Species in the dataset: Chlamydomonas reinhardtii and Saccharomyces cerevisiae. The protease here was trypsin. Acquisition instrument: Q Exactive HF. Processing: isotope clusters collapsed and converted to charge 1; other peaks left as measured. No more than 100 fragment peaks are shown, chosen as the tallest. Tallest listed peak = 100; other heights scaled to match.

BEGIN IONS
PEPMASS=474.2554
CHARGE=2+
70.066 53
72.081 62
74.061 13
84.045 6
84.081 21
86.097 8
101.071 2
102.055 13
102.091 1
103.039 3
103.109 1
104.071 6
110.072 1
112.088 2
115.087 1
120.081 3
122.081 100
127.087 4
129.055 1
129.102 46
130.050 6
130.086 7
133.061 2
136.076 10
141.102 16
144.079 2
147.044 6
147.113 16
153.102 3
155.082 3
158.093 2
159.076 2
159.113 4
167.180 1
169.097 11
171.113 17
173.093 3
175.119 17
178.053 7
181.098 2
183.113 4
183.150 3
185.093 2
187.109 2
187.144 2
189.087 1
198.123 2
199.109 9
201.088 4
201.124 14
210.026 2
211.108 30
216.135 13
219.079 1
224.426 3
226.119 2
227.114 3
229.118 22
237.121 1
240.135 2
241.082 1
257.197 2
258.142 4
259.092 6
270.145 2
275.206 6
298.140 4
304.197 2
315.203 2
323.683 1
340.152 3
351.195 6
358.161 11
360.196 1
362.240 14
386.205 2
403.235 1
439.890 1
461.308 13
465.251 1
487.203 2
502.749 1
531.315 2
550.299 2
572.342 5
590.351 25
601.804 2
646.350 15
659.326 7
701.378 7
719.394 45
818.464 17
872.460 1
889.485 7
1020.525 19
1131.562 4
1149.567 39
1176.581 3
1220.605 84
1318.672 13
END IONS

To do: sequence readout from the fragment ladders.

With a charge of 2+, the precursor at m/z 474.2554 amounts to 946.496 Da as a neutral molecule.

Starting from water plus a proton (19.018), the y series reads from the C-terminus:
y1 147.113: +128.095 = K
y2 275.206: +128.093 = K
y3 362.240: +87.034 = S
y4 461.308: +99.068 = V
y5 590.351: +129.043 = E
y6 719.394: +129.043 = E
y7 818.464: +99.070 = V
MH+ - last y ion: 129.04 = a gap consistent with E

b-ion ladder, read starting at the N-terminus, from a single proton (1.007):
b1 130.050: +129.043 = a gap consistent with E
b2 229.118: +99.068 = V
b3 358.161: +129.043 = E
b4 487.203: +129.042 = E

From these steps alone: [gap 129.043]VEEVSKK.

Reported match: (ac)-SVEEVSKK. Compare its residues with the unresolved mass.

- (ac)-S: calculated 129.043, observed 129.043
Calculated mass 946.497 Da; observed 946.496 Da.

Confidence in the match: 0.99
Explained peaks: 147.113 (y1 +K) | 275.206 (y2 +K) | 362.240 (y3 +S) | 461.308 (y4 +V) | 590.351 (y5 +E) | 719.394 (y6 +E) | 360.196 (y6++) | 818.464 (y7 +V) | 130.050 (b1 +(ac)-S) | 229.118 (b2 +V) | 358.161 (b3 +E) | 487.203 (b4 +E) | 129.102 (y1-H2O) | 130.086 (y1-NH3) | 257.197 (y2-H2O) | 572.342 (y5-H2O) | 701.378 (y6-H2O) | 351.195 (y6-H2O++) | 211.108 (b2-H2O) | 340.152 (b3-H2O) | 102.055 (a1) | 201.124 (a2) | 465.251 (precursor-H2O++) | 315.203 (int VSK) | 72.081 (imm(V)) | 84.045 (imm(E-H2O)) | 84.081 (imm(K-NH3))